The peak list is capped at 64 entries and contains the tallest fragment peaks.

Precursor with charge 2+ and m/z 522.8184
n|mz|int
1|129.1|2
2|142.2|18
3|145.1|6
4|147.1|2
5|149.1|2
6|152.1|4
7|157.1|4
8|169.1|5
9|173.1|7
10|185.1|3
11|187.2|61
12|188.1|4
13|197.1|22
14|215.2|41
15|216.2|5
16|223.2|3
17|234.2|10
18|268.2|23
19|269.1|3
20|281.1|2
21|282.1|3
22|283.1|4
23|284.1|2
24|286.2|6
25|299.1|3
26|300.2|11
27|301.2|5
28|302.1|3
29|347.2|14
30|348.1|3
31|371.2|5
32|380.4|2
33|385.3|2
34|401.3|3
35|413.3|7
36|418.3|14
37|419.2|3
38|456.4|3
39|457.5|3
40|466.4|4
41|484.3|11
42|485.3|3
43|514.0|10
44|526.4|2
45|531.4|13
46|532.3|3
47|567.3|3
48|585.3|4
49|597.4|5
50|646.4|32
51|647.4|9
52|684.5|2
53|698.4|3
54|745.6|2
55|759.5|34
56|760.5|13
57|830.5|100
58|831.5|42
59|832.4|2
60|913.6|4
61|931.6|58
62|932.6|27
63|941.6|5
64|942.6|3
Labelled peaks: y8 830.5, a2 187.2, y9 931.6, y8 13C 831.5, b2 215.2, y7 759.5, y6 646.4, y9 13C 932.6, b3-H2O 268.2, b2-H2O 197.1, y4 418.3, y3 347.2, y5 531.4, y7 13C 760.5, prec-H2O^2+ 514.0, y2 234.2, y6 13C 647.4, b3 286.2, y9^2+ 466.4, y9-H2O 913.6, y4 13C 419.2, b7 698.4, y5 13C 532.3, y4-NH3 401.3, y1-H2O 129.1, y1 147.1, y7^2+ 380.4
Leading candidate: ITALDLALSK 99%
Theoretical neutral mass: 1043.6227 Da
Matched intensity: 77%
Bonds covered: 9 of 9
From protein: cellulase (Ccel_2395, B8I5J2)
Position in protein: 88-97
Organism: Ruminiclostridium cellulolyticum

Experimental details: A four-species synthetic wetland community (cellulolytic fermenter, sulfate reducer, hydrogenotrophic and acetoclastic methanogens) was grown on cellulose for 7 days, with or without daily sulfate addition, to study cross-feeding and the response to sulfate intrusion. Recorded for this sample: organism: Ruminiclostridium cellulolyticum + Desulfovibrio vulgaris + Methanospirillum hungatei + Methanosaeta concilii; strain: H10 + Hildenborough + JF-1 + GP6; material: cells (quad-culture cell pellet); medium: modified VM medium with 10 g/L cellulose. Enzyme: trypsin. Data were collected with HCD fragmentation on LTQ Orbitrap Elite. Expect fragment mass errors of up to 0.5 m/z.